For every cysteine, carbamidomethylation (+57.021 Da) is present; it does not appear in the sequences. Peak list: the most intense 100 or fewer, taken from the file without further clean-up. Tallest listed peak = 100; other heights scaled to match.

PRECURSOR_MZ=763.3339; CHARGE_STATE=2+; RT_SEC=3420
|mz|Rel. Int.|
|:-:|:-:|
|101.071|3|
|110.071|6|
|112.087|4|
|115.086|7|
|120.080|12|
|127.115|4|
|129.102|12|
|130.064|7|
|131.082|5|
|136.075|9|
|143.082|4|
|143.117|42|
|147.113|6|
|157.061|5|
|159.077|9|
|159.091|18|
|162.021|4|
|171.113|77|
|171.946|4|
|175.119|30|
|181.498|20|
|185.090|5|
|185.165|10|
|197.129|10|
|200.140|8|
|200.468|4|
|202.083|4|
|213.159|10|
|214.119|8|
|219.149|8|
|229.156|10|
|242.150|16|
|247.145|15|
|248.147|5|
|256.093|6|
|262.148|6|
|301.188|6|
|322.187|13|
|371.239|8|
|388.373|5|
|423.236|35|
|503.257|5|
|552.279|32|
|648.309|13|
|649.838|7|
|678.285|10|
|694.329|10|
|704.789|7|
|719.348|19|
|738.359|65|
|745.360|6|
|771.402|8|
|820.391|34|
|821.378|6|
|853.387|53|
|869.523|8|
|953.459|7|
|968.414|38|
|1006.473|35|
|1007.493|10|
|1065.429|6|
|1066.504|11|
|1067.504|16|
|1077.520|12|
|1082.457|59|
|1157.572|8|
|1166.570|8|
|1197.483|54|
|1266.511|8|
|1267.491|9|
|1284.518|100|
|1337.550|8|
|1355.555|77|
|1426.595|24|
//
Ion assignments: 1284.518 is y10, 1355.555 is y11, 171.113 is b2, 738.359 is y5, 1082.457 is y8, 1197.483 is y9, 853.387 is y6, 143.117 is a2, 968.414 is y7, 423.236 is y3, 552.279 is y4, 175.119 is y1, 1426.595 is y12, 159.091 is W immonium, 242.150 is b3, 322.187 is y2, 120.080 is F immonium, 678.285 is y11++, 159.077 is AS internal, 1267.491 is y10-NH3, 1337.550 is y11-H2O, 1266.511 is y10-H2O, 704.789 is y12-H2O++, 115.086 is AA-CO internal, 1065.429 is y8-NH3, 131.082 is AS-CO internal, 143.082 is AA internal, 112.087 is R-NH3 immonium
Top hit: VAASDNDDWETFR
Confidence: secure
Other contenders: none in contention
Chemical formula: C65H92N18O25 | Error: +3.4 ppm | Matched intensity: 66% | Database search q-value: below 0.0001 | Protein: Uncharacterized protein (TGME49_316570, S8G224) | Organism: Toxoplasma gondii | Residues whose order the peaks leave open: none

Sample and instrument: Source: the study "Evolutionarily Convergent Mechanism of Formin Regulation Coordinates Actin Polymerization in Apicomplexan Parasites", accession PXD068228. The sample derives from Toxoplasma gondii ME49. Conditions of this sample: strain: ME49; extract: in-gel tryptic digest. Protease used: trypsin. Run on Orbitrap Eclipse.